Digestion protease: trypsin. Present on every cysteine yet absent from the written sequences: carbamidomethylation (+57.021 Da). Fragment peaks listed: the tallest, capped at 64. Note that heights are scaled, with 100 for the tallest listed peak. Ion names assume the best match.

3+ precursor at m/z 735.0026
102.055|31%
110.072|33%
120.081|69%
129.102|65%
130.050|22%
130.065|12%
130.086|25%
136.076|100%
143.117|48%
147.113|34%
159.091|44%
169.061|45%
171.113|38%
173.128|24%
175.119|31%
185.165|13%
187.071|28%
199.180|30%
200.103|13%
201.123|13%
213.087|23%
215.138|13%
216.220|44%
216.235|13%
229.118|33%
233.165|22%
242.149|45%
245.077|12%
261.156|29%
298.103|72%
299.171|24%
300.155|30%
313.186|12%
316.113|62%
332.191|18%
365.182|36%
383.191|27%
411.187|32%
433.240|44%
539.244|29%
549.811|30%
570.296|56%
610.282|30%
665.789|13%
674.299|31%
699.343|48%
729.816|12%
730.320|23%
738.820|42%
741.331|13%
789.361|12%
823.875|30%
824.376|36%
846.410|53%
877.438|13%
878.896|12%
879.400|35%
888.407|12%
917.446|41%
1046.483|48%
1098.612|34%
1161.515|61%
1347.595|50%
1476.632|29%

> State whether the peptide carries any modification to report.
No modification to report.

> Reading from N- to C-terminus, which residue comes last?
K (lysine).

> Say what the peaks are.
147.11: y1
261.16: y2
332.19: y3
433.24: y4
570.30: y5
699.34: y6
846.41: y7
917.45: y8
1046.48: y9
1161.52: y10
1347.60: y11
674.30: y11^2
1476.63: y12
738.82: y12^2
823.88: y14^2
187.07: b2
316.11: b3
129.10: y1-H2O
130.09: y1-NH3
665.79: y11-NH3^2
729.82: y12-H2O^2
878.90: y15-H2O^2
879.40: y15-NH3^2
169.06: b2-H2O
298.10: b3-H2O
411.19: b4-H2O
539.24: b5-H2O
610.28: b6-H2O
102.06: a1
143.12: AV-CO internal
171.11: AV internal
200.10: QA internal
201.12: VE-CO internal
229.12: VE internal
242.15: LQ internal
245.08: DE internal
299.17: QAV internal
300.16: GEL internal
313.19: LQA internal
110.07: imm(H)
120.08: imm(F)
159.09: imm(W)
824.38: y14^2+i

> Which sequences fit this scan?
  EGELQAVEWDEAFEHTANK: 99%

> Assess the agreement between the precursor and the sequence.
That is an error of -0.3 ppm, since the calculated m/z is 735.0028.

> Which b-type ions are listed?
b2 and b3.